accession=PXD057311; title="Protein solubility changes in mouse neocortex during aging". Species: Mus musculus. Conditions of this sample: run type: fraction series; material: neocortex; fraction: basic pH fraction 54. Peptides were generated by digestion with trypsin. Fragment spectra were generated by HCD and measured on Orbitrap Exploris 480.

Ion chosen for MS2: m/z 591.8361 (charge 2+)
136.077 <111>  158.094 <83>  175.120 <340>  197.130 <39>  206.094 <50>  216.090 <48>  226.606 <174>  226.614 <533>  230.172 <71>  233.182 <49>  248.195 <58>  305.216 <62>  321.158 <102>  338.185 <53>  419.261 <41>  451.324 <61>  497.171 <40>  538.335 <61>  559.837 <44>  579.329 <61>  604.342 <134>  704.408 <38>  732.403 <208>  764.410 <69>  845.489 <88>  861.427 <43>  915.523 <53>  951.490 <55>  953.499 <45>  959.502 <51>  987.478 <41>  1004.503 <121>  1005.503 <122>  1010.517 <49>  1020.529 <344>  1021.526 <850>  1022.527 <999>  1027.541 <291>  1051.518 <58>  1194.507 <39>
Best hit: [TMTpro]-NGQQLYR
Chance of being right: 0.99
Theoretical neutral mass: 1181.6478 Da; Precursor error: +8.4 ppm; Share of listed intensity explained: 24%; Cleavages seen: 5 of 6; Organism: Mus musculus; Precursor neutral mass: 1181.658 Da; Stretches of unproven order: G2-Q3
Annotation: 136.077 [immonium Y] | 158.094 [y1-17] | 175.120 [y1] | 305.216 [tag ion] | 321.158 [y2-17] | 338.185 [y2] | 419.261 [b1] | 579.329 [y4] | 604.342 [b3] | 704.408 [a4] | 732.403 [b4] | 764.410 [y6] | 845.489 [b5]